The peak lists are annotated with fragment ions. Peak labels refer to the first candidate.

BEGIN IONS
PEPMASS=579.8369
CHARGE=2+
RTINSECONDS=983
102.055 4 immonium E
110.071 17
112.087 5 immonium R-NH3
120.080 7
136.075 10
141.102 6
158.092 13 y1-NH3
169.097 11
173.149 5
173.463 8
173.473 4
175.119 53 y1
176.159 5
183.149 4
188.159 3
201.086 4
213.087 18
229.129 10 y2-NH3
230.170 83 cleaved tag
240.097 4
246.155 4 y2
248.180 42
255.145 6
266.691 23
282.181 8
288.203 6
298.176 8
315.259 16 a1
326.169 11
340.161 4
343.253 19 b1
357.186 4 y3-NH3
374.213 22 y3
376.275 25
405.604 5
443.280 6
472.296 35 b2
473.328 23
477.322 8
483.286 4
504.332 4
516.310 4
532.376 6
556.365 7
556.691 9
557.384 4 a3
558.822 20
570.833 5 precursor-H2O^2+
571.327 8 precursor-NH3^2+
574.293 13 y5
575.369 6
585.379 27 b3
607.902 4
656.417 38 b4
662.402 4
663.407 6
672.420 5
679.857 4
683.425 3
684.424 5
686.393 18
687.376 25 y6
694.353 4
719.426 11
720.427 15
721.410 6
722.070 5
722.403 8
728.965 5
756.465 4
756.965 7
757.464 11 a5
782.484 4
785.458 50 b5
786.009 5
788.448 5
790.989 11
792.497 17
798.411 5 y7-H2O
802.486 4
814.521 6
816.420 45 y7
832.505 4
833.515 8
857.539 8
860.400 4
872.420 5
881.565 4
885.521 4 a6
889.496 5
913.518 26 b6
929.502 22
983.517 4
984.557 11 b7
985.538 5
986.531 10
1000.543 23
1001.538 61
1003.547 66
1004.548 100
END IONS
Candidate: (tmt)-IEIAEQAR [high]
Modified residues: a TMT 6/10/11-plex tag on the N-terminus
Molecular formula: C47[13C]4H88N13[15N]O16
Calculated mass: 1157.6607 Da
Intensity explained: 39%
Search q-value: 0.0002
Residues whose order the peaks leave open: none

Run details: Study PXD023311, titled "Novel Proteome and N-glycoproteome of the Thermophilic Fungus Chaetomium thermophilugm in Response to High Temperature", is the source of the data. The sample is from Thermochaetoides thermophila. Sample details: strain: CGMCC 3.17990; material: mycelium; medium: CCM medium; time: 3 days growth; temperature: 30, 50 and 55 °C mixed in one TMT set; fraction: 10. Enzyme used for proteolysis: trypsin. Instrument: Q Exactive Plus, HCD.